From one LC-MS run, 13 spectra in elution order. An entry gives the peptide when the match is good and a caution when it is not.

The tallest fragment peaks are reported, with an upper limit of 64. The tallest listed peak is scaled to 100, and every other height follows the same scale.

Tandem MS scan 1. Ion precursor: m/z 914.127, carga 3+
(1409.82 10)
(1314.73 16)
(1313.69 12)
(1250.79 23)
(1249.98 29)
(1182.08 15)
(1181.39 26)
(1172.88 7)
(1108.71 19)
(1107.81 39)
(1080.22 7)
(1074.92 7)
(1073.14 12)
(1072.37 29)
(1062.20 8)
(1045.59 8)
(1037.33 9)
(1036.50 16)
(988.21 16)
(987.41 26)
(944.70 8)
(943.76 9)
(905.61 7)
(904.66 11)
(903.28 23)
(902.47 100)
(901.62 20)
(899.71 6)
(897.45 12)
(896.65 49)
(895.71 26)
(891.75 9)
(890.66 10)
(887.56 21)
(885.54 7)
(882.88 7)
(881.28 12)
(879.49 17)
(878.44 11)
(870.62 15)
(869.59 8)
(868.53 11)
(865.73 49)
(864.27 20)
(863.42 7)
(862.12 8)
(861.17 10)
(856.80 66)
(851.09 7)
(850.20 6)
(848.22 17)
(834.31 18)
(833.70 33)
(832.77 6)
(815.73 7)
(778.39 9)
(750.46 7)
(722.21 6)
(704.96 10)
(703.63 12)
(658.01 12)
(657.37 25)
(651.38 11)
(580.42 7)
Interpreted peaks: y12 at 1313.69, y12(2+) at 657.37, y14(2+) at 778.39, y16(2+) at 863.42, y17(2+) at 943.76, y18(2+) at 987.41, y19(2+) at 1036.50, y20(2+) at 1072.37, y21(2+) at 1107.81, y22(2+) at 1181.39, y23(2+) at 1249.98, y23(3+) at 833.70, b6-NH3 at 651.38, b7-NH3 at 750.46, b13-H2O(2+) at 704.96, b20-H2O(2+) at 1062.20
Top hit: QIHFAAVSC[Carbamidomethyl]GLNKPGTENSEAQKPR isolated at M+1 [0.85]
Mods: carbamidomethylation on C9
Molecular formula: C116H187N37O38S
Explained intensity: 27%
Cleavages seen: 10 of 24
Species: Mus musculus
Neutral mass: 2739.359 Da (M+1 peak)
Residues whose order the peaks leave open: Q1-I2, G10-L11, N12-K13, P14-R25

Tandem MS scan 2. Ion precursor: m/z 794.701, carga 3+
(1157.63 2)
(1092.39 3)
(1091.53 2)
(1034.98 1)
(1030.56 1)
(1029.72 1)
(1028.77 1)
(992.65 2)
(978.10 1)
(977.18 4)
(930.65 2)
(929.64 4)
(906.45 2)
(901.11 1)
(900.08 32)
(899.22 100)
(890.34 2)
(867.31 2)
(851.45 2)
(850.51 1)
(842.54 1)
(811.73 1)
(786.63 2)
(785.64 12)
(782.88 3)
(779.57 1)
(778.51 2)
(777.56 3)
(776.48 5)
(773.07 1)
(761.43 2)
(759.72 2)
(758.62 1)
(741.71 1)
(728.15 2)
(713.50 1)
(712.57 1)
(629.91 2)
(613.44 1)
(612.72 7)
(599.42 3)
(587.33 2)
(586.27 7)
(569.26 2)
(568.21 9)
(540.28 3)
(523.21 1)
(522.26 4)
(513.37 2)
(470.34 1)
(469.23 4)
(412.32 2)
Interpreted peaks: y7 at 761.43, y17(2+) at 899.22, y19(2+) at 977.18, b7 at 586.27, b6-H2O at 469.23, b7-H2O at 568.21, b6-H2O+i at 470.34, b7-H2O+i at 569.26, b7+i at 587.33
Top hit: EAGGN[Deamidated]GVPGSSQLHSELPGSM[Oxidation]PEK [0.85]
Mods: deamidation on N5 and oxidation on M21
Molecular formula: C98H156N28O39S
Explained intensity: 51%
Cleavages seen: 3 of 23
Species: Mus musculus
Neutral mass: 2381.081 Da
Residues whose order the peaks leave open: E1-N5, G6-V7, P8-L17, P18-K24

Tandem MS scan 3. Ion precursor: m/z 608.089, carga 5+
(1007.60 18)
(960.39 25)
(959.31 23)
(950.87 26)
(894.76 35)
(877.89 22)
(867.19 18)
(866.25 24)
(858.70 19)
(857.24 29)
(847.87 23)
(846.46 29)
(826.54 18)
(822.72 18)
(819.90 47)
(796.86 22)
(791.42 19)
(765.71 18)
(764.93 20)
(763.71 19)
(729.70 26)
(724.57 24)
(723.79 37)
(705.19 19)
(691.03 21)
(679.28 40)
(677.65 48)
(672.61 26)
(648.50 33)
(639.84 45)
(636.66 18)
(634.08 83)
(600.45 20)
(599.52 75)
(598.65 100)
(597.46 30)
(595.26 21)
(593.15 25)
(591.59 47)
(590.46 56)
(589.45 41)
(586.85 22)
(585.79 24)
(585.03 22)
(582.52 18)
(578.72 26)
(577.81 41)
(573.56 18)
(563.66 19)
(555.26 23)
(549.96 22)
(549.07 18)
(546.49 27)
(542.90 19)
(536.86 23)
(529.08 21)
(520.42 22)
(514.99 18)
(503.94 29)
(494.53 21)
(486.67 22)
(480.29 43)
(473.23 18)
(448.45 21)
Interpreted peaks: y6 at 648.50, b14(2+) at 764.93, b15(2+) at 822.72, b16(3+) at 577.81, b17(3+) at 639.84, b18(3+) at 677.65
Top hit: YLPHHSAHASQLDADSWIENDSLSVDK isolated at M+1 [0.40]; else YLPHHSAHASQLDADSWIEN[Deamidated]DSLSVDK [0.15]
Neutral mass: 3035.409 Da (M+1 peak)

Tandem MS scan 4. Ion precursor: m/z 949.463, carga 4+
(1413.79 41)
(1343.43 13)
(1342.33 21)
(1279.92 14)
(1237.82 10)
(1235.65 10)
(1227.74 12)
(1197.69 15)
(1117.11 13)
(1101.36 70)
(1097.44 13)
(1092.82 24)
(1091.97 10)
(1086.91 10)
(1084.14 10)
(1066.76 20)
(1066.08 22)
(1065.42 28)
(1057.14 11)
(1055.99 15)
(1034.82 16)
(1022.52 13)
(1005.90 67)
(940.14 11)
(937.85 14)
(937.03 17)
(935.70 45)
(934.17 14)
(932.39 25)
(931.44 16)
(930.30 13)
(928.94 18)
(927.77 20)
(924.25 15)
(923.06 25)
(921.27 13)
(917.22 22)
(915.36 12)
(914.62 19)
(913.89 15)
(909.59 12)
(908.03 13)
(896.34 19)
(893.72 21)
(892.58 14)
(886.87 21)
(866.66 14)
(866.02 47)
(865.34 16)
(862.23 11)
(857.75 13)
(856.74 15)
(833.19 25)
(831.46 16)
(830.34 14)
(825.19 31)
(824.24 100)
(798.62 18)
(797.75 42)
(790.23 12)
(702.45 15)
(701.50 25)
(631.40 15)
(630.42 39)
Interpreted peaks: y5 at 630.42, y6 at 701.50, y7 at 830.34, y15(2+) at 797.75, y18(2+) at 940.14, b22(2+) at 1065.42, b23(2+) at 1101.36, b28(2+) at 1342.33, y5+i at 631.40, y6+i at 702.45
Top hit: KGFPELALGTQDAGSEGAADDVAPSSPNPALEAPTQER isolated at M+1 [0.75]; else KGFPELALGTQDAGSEGAADDVAPSSPN[Deamidated]PALEAPTQER [0.10]
Neutral mass: 3793.823 Da (M+1 peak)

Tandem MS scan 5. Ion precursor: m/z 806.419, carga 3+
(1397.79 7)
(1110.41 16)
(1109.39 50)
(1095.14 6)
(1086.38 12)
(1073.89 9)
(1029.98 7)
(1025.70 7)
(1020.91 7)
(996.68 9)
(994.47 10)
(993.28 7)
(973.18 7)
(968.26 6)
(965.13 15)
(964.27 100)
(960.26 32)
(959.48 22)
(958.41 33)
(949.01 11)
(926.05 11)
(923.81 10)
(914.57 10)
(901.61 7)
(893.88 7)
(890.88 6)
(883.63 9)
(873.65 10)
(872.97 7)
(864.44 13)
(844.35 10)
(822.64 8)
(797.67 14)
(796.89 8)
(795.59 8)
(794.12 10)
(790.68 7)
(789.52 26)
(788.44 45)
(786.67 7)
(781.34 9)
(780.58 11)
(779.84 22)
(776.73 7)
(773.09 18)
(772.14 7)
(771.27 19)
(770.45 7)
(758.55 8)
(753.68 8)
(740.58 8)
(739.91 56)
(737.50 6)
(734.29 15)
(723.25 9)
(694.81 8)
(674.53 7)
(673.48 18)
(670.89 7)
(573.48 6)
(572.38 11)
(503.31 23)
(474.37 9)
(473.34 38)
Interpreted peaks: y5 at 473.34, y6 at 572.38, y7 at 673.48, y8 at 786.67, y9 at 873.65, y19(2+) at 958.41, b5 at 503.31, b9 at 883.63, b10 at 996.68, b13(2+) at 670.89, b14 at 1397.79, b15(2+) at 773.09, b17(2+) at 872.97, b18(2+) at 923.81, b19(2+) at 973.18, b18-H2O(2+) at 914.57, b19-H2O(2+) at 964.27, y5+i at 474.37, y7+i at 674.53
Top hit: VC[Propionamide]SAAPPSVLNETGFSLTVPASAK [0.35]
Neutral mass: 2416.235 Da

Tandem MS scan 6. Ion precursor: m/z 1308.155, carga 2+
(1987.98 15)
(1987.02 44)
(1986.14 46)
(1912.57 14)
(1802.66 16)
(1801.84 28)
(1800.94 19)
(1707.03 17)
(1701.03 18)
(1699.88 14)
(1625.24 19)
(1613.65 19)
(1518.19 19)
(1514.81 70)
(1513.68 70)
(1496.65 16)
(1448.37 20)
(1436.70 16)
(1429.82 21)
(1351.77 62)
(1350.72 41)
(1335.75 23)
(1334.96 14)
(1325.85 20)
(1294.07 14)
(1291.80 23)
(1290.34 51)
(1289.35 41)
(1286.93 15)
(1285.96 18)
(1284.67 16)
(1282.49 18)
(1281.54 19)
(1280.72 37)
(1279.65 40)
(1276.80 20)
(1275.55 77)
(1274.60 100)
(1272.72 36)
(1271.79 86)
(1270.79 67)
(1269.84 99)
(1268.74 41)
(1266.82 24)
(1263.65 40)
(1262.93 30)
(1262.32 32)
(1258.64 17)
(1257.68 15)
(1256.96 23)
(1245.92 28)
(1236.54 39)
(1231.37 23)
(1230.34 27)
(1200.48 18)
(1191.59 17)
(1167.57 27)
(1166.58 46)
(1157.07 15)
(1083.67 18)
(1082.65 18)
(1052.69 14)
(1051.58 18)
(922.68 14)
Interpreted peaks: y8 at 1051.58, y9 at 1166.58, y10 at 1279.65, y11 at 1350.72, y12 at 1513.68, y14 at 1699.88, y15 at 1800.94, y17 at 1986.14, b12 at 1263.65, b11-H2O at 1082.65, b11-NH3 at 1083.67, b14-H2O at 1429.82, y8+i at 1052.69, y9+i at 1167.57, y10+i at 1280.72, y12+i at 1514.81, y14+i at 1701.03, y17+i at 1987.02
Top hit: LTQVSVGQTSVYALDENGNLWYR isolated at M+2 [0.85]
Mods: none
Molecular formula: C116H177N31O38
Explained intensity: 30%
Cleavages seen: 8 of 22
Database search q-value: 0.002
Species: Mus musculus
Neutral mass: 2614.295 Da (M+2 peak)
Residues whose order the peaks leave open: L1-V6, G7-Q8, S10-V11, E16-R23

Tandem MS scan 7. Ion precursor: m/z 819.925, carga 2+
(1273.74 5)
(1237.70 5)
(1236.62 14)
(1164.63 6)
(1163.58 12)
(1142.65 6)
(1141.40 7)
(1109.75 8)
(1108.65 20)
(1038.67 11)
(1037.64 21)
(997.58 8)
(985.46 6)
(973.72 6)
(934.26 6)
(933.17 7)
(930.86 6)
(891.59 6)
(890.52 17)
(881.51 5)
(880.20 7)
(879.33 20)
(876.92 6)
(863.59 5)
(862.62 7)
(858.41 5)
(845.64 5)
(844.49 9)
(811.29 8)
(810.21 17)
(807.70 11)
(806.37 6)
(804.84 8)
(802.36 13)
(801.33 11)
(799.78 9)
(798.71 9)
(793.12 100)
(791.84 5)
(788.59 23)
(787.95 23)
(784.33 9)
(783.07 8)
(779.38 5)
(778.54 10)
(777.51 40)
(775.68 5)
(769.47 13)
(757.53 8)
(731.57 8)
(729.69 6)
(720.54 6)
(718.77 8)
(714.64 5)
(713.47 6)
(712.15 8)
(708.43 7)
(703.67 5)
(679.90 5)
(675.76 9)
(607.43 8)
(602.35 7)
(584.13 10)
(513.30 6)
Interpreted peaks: y5 at 607.43, y6 at 720.54, y7 at 777.51, y8 at 890.52, y9 at 1037.64, y10 at 1108.65, y11 at 1236.62, y14(2+) at 769.47, b6 at 602.35, b5-H2O at 513.30, b8-H2O at 844.49, y7+i at 778.54, b8-H2O+i at 845.64, y8+i at 891.59, y9+i at 1038.67, y10+i at 1109.75, y11+i at 1237.70
Top hit: TN[Deamidated]SVQAFLGLEM[Oxidation]LAK [0.75]; else TNSVQ[Deamidated]AFLGLEM[Oxidation]LAK [0.20]
Species: Mus musculus
Neutral mass: 1637.835 Da

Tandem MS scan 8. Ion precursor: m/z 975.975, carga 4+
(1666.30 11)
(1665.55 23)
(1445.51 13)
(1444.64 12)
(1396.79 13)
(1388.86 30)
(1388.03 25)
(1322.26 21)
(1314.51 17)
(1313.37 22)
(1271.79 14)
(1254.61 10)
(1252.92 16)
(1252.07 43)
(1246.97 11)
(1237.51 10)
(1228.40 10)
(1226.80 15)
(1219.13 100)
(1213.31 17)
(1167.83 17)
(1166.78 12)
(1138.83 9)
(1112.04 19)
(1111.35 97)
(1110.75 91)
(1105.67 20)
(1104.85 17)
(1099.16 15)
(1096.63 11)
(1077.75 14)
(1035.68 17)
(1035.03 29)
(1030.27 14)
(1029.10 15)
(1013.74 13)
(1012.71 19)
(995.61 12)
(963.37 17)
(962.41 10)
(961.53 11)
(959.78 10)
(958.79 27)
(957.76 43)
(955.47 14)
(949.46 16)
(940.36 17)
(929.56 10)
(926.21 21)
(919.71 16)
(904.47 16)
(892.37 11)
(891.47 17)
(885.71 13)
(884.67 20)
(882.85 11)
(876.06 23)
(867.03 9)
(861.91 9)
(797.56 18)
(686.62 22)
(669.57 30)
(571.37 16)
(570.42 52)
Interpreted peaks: y5 at 570.42, y6 at 669.57, y8 at 884.67, y9 at 1012.71, b9 at 1096.63, b11(2+) at 686.62, b20(2+) at 1166.78, b22(2+) at 1271.79, b24(2+) at 1388.03, b29(2+) at 1665.55, y7 or b7 at 797.56, b23-H2O(2+) or y24-H2O(2+) at 1313.37, y24(2+) or b23(2+) at 1322.26, y5+i at 571.37, y8+i at 885.71, y9+i at 1013.74
Top hit: QTRPVQSWLC[Carbamidomethyl]DPDAM[Oxidation]EQGDTPLTMLQSQVPNIVK isolated at M+2 [0.45]; else QTRPVQSWLC[Carbamidomethyl]DPDAMEQGDTPLTM[Oxidation]LQSQVPNIVK isolated at M+2 [0.15]; else QTRPVQSWLC[Carbamidomethyl]DPDAM[Oxidation]EQ[Deamidated]GDTPLTMLQSQVPNIVK isolated at M+1 [0.15]; else Q[Deamidated]TRPVQSWLC[Carbamidomethyl]DPDAM[Oxidation]EQGDTPLTMLQSQVPNIVK isolated at M+1 [0.05]
Neutral mass: 3899.871 Da (M+2 peak)

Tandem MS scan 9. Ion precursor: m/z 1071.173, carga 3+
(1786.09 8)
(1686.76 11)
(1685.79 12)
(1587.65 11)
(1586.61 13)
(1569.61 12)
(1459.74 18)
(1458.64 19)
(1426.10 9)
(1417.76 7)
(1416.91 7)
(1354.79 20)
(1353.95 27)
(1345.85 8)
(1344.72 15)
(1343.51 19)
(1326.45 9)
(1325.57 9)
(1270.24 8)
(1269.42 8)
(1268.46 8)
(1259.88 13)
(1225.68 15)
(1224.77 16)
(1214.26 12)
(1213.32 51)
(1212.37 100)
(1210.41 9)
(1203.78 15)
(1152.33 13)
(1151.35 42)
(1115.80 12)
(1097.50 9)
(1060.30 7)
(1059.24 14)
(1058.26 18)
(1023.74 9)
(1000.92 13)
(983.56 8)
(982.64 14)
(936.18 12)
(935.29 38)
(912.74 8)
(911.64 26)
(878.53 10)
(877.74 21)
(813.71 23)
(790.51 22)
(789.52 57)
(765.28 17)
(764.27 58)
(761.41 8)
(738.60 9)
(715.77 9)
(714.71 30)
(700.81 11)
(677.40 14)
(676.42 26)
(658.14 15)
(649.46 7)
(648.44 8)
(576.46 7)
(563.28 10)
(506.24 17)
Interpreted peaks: y8 at 911.64, y9 at 982.64, y10 at 1097.50, y12 at 1343.51, y13 at 1458.64, y14 at 1586.61, y15 at 1685.79, y24(2+) at 1353.95, b5 at 506.24, b6 at 563.28, b7 at 676.42, b8 at 789.52, b11(2+) at 576.46, b13(2+) at 714.71, b15(2+) at 813.71, b16(2+) at 877.74, b17(2+) at 935.29, b18(2+) at 1000.92, b19(2+) at 1058.26, b20(2+) at 1115.80, b21(2+) at 1151.35, b22(2+) at 1224.77, b26(2+) at 1426.10, b26-H2O(2+) at 1416.91, a7 at 648.44, a8 at 761.41, y7 or b14(2+) at 764.27, y21(2+) or y11 at 1212.37, b23(2+) or y22(2+) at 1268.46, b8+i at 790.51, y8+i at 912.74, y9+i at 983.56, y13+i at 1459.74, y14+i at 1587.65, y15+i at 1686.76
Top hit: HN[Ammonia-loss]GVDGLIPHQYIVVQDMDDAFSDSLSQK [0.65]
Neutral mass: 3210.497 Da

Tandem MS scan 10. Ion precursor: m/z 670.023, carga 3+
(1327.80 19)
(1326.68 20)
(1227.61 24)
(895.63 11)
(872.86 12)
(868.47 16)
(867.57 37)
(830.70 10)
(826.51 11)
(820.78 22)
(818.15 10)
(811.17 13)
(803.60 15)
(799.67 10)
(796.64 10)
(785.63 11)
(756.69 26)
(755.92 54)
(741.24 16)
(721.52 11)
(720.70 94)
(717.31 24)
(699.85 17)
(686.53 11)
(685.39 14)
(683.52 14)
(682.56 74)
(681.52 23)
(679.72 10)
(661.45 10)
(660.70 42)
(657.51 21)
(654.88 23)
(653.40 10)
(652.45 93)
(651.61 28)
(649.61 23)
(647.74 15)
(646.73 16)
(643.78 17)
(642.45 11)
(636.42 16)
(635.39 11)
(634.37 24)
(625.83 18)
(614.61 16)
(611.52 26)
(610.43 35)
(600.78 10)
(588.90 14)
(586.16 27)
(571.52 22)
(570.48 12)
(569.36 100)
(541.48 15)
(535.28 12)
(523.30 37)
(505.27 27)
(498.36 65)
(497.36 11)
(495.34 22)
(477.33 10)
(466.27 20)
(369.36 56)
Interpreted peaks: y3 at 369.36, y4 at 498.36, y5 at 569.36, y6 at 682.56, y8 at 895.63, y10(2+) at 571.52, b4 at 497.36, b5 at 610.43, b6 at 681.52, b7 at 796.64, b8 at 867.57, b11(2+) at 614.61, b13(2+) at 720.70, b14(2+) at 755.92, b15(2+) at 820.78, y5+i at 570.48, y6+i at 683.52, b8+i at 868.47
Top hit: YGYLLAN[Deamidated]AFVNVLAEPPR [0.98]
Mods: deamidation on N7
Molecular formula: C95H142N22O26
Explained intensity: 43%
Cleavages seen: 11 of 17
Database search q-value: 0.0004
Species: Mus musculus
Neutral mass: 2007.047 Da
Residues whose order the peaks leave open: Y1-L4, F9-V10, P16-R18

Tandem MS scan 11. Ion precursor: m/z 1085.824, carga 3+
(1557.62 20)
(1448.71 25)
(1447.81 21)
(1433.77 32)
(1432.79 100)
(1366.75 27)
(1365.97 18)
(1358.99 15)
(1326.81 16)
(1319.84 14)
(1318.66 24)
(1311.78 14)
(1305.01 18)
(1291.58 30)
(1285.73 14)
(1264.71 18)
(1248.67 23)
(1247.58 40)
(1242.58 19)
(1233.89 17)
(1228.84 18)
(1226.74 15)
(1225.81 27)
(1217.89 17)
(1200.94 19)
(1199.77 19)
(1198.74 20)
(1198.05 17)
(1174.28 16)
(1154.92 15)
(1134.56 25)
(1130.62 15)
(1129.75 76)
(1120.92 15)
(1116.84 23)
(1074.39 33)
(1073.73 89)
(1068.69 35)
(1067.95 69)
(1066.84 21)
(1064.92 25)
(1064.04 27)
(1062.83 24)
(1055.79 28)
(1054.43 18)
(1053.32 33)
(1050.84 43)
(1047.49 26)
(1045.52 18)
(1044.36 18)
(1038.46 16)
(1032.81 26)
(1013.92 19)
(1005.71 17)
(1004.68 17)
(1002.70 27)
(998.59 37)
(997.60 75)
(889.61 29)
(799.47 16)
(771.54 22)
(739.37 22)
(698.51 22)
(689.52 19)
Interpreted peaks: y6 at 698.51, y7 at 799.47, y9 at 997.60, y11 at 1198.74, y18(2+) at 1004.68, y22(2+) at 1242.58, b7 at 771.54, b11 at 1247.58, b12 at 1318.66, b13 at 1447.81, b20(2+) at 1129.75, b22(2+) at 1228.84, b10 or y20(2+) at 1134.56, y9+i at 998.59, y11+i at 1199.77, b11+i at 1248.67, b12+i at 1319.84
Top hit: MPDQISVSEFIAETTEDYNSPTTSSFTTR isolated at M+1 [0.55]; else MPDQISVSEFIAETTEDYN[Deamidated]SPTTSSFTTR [0.30]
Species: Mus musculus
Neutral mass: 3254.450 Da (M+1 peak)

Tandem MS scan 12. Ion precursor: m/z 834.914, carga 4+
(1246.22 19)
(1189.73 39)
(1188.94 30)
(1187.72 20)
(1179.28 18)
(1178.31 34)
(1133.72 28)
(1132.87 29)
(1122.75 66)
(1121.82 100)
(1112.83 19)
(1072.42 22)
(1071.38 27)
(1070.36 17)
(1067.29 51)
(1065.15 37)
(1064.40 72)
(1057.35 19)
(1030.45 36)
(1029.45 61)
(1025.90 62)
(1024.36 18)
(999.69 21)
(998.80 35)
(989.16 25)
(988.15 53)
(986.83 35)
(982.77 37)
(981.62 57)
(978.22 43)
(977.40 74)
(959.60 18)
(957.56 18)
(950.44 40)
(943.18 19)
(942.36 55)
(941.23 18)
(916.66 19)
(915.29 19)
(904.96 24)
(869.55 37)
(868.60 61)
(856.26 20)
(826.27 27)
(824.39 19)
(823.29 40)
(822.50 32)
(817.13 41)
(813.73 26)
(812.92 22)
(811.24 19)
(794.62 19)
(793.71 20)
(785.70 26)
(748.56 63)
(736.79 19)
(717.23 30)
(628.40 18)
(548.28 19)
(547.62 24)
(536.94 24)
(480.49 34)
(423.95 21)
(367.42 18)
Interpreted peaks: y8 at 981.62, y14(2+) at 856.26, y17(3+) at 717.23, y18(2+) at 1132.87, y19(2+) at 1188.94, y25(3+) at 1029.45, b6(2+) at 367.42, b7(2+) at 423.95, b8 at 959.60, b8(2+) at 480.49, b9(2+) at 536.94, b10 at 1187.72, b13(2+) at 813.73, b15(2+) at 942.36, b15(3+) at 628.40, b16(2+) at 998.80, b17(2+) at 1064.40, b18(2+) at 1121.82, b19(2+) at 1178.31, b23(3+) at 950.44, b24(3+) at 988.15, b25(3+) at 1025.90, y8+i at 982.77
Top hit: HLESHELLLDC[Carbamidomethyl]YDKEIMDILNEHLLDK isolated at M+1 [0.75]; else HLESHELLLDC[Carbamidomethyl]YDKEIMDILN[Deamidated]EHLLDK [0.25]
Species: Mus musculus
Neutral mass: 3335.627 Da (M+1 peak)

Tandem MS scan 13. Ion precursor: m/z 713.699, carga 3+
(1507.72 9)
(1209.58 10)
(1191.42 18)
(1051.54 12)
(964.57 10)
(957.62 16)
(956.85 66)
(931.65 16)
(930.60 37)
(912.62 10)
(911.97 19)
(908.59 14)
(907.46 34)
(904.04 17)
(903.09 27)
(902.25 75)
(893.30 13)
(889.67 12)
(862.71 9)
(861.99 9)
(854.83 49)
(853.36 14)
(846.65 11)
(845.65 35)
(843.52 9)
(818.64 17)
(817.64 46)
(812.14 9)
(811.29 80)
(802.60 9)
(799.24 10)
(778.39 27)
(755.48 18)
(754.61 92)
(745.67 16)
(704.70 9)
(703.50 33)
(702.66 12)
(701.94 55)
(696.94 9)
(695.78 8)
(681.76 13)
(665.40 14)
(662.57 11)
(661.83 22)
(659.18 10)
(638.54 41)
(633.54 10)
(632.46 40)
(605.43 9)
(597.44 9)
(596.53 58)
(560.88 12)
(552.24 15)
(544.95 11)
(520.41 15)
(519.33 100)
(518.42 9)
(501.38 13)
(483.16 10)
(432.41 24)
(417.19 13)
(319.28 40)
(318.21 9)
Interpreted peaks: y3 at 319.28, y4 at 432.41, y5 at 519.33, y6 at 632.46, y7 at 703.50, y8 at 817.64, y9 at 930.60, y11(2+) at 544.95, y14(2+) at 681.76, y17(2+) at 861.99, y18(2+) at 911.97, b2 at 318.21, b3 at 417.19, b4 at 518.42, b5 at 665.40, b6 at 778.39, b7 at 907.46, b8 at 964.57, b9 at 1051.54, b11 at 1209.58, b11(2+) at 605.43, b12(2+) at 661.83, b14 at 1507.72, b14(2+) at 754.61, b16(2+) at 854.83, y9-H2O at 912.62, b10-H2O(2+) at 560.88, b11-H2O(2+) at 596.53, b14-H2O(2+) at 745.67, b16-H2O(2+) at 845.65, b17-H2O(2+) at 902.25, y10(2+) or y5-H2O at 501.38, b15(2+) or y16(2+) at 811.29, y5+i at 520.41, y6+i at 633.54, y8+i at 818.64, b7+i at 908.59, y9+i at 931.65
Top hit: MWVTFLEGSSALNALSLN[Deamidated]GK [0.98]
Mods: deamidation on N18
Molecular formula: C96H151N23O30S
Explained intensity: 70%
Cleavages seen: 15 of 19
Species: Mus musculus
Neutral mass: 2138.075 Da
Residues whose order the peaks leave open: M1-W2, S10-A11, N18-K20

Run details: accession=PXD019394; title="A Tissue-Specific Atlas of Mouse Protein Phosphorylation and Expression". Organism: Mus musculus. The sample: run type: fraction series; material: brain; extract: whole proteome, in-gel tryptic digest; fraction: 4. The proteins had been digested by trypsin. Acquisition: CID on LTQ Orbitrap. MS2 resolution: low (0.5 m/z tolerance).